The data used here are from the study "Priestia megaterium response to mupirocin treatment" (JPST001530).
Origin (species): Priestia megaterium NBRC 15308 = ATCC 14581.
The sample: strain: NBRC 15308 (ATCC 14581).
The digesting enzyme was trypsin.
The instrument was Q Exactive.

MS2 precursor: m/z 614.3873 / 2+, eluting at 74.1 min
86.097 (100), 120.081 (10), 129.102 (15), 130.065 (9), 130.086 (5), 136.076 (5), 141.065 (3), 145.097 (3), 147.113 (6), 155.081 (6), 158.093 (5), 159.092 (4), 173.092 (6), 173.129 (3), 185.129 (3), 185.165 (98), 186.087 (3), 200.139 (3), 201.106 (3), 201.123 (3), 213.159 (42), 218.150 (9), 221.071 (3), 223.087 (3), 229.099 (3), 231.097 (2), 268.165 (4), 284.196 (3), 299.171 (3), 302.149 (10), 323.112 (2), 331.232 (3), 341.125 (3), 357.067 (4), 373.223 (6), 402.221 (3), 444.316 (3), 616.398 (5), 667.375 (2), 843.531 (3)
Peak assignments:
147.113	y1 +K
218.150	y2 +A
331.232	y3 +I
444.316	y4 +L
616.398	y6 +AT
843.531	y9 +GGL
213.159	b2 +VI
284.196	b3 +A
129.102	y1-18
130.086	y1-17
200.139	y2-18
201.123	y2-17
185.165	a2
145.097	int AT-28
155.081	int AT-18
173.092	int AT
185.129	int IA
299.171	int GGLA
86.097	imm(L/I)
Match: VIATGGLATLIAK
Reliability: 99%
Theoretical neutral mass: 1226.7598 Da; Precursor error: +0.2 ppm; Share of listed intensity explained: 78%; Backbone bonds with an ion: 8 of 12; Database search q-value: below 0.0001